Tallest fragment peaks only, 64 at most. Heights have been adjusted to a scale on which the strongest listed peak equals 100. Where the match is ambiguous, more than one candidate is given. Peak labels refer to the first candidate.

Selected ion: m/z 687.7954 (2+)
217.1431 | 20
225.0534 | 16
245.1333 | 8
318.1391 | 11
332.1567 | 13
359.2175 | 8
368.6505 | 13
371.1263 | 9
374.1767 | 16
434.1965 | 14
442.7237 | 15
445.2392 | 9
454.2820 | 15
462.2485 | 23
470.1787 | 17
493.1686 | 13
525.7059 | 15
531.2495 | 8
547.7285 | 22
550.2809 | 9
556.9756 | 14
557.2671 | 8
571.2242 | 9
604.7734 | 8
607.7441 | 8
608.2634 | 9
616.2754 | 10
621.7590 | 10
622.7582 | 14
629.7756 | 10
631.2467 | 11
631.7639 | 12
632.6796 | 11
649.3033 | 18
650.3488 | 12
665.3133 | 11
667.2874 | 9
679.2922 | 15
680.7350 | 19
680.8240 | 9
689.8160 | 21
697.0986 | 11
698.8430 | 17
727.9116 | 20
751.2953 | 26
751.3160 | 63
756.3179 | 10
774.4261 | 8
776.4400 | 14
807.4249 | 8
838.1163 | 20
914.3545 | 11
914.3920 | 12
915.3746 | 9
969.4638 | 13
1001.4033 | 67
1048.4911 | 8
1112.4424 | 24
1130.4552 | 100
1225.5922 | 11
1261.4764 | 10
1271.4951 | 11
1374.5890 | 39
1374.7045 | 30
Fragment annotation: y3 at 462.2485, y5 at 751.3160, y6 at 914.3920, y7 at 1001.4033, y8 at 1130.4552, y9 at 1261.4764, y9^2 at 631.2467, b2 at 245.1333, b3 at 374.1767, y8-H2O at 1112.4424, precursor-NH3^2 at 679.2922
Candidate: LMESYC[Carbamidomethyl]ETWR - very strong, 99%
Monoisotopic mass: 1373.5744 Da
Intensity explained: 33%
Cleavages seen: 6 of 9
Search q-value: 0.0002
Species: Mus musculus
Neutral mass: 1373.576 Da
Stretches of unproven order: C6-E7, T8-R10

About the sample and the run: This one is from Mus musculus. The sample was digested using trypsin. Spectrometer: timsTOF Pro.